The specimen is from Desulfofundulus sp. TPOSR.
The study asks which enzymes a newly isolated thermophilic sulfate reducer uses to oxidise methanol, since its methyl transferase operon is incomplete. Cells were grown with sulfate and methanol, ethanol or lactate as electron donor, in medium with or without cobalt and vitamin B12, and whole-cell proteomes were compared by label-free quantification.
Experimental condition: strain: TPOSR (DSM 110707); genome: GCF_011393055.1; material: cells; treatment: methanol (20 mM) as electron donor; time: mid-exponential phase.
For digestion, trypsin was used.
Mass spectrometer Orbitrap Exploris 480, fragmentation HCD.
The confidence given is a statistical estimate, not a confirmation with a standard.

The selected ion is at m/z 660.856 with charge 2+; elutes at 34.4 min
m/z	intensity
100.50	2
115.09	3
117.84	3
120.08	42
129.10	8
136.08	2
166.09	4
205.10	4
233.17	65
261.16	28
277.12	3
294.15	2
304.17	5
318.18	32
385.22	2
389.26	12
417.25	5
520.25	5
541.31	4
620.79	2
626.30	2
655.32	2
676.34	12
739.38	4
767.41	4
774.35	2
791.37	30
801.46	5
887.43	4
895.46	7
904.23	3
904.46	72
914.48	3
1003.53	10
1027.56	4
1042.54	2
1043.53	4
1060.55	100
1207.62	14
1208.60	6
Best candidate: IFGVLDRPEQF
ID confidence: 0.70
Close rivals: anything else 0.30
Measured neutral mass: 1319.697 Da
Ions assigned: imm F 120.08; y1 166.09; int(FG) 205.10; a2 233.17; b2 261.16; y2-NH3 277.12; y2 294.15; int(FGV) 304.17; b3 318.18; int(LDR) 385.22; a4 389.26; b4 417.25; y4 520.25; y5 676.34; y6-NH3 774.35; y6 791.37; b7 801.46; y7-NH3 887.43; y7 904.46; y8 1003.53; b9 1027.56; y9-H2O 1042.54; y9-NH3 1043.53; y9 1060.55; y10 1207.62